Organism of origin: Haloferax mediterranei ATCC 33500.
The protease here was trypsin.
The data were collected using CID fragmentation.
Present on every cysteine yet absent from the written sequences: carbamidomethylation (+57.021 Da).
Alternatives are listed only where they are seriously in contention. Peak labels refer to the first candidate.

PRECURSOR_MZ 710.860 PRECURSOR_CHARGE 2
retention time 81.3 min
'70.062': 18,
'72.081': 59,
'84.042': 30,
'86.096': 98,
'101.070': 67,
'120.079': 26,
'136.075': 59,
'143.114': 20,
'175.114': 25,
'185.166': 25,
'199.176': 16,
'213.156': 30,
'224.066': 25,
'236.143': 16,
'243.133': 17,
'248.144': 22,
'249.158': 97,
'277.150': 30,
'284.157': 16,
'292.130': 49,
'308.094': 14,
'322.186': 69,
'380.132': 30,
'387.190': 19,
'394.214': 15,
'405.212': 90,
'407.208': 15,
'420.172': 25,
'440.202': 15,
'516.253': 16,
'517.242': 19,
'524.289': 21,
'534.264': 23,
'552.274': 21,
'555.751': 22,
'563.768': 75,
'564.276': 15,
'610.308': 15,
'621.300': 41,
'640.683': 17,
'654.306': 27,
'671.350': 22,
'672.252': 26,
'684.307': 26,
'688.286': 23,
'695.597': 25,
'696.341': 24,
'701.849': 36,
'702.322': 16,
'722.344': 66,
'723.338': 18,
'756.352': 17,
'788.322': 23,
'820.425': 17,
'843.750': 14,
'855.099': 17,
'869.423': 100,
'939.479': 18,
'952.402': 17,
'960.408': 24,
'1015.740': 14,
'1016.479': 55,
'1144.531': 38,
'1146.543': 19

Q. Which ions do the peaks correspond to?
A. {"y2": 322.186, "y4": 534.264, "y5": 621.300, "y6": 722.344, "y7": 869.423, "y8": 1016.479, "y9": 1144.531, "y10(2+)": 654.306, "b2": 277.150, "b3": 405.212, "b4": 552.274, "y4-H2O": 516.253, "y4-NH3": 517.242, "y9-H2O(2+)": 563.768, "a2": 249.158, "precursor-H2O(2+)": 701.849, "precursor-NH3(2+)": 702.322, "int YQ": 292.130, "imm. P": 70.062, "imm. L/I": 86.096, "imm. Q": 101.070, "imm. F": 120.079, "imm. Y": 136.075}

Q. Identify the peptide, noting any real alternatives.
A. IYQFFTSPDFR 90%

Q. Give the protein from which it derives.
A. Molybdopterin oxidoreductase (moz, I3R6P0), residues 120 to 130.

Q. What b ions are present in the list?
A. b2, b3 and b4.

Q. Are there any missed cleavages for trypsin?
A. Missed cleavages: none.

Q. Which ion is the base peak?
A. Ion y7 is the peak at m/z 869.423: the last 7 residues (FTSPDFR), charge 1+.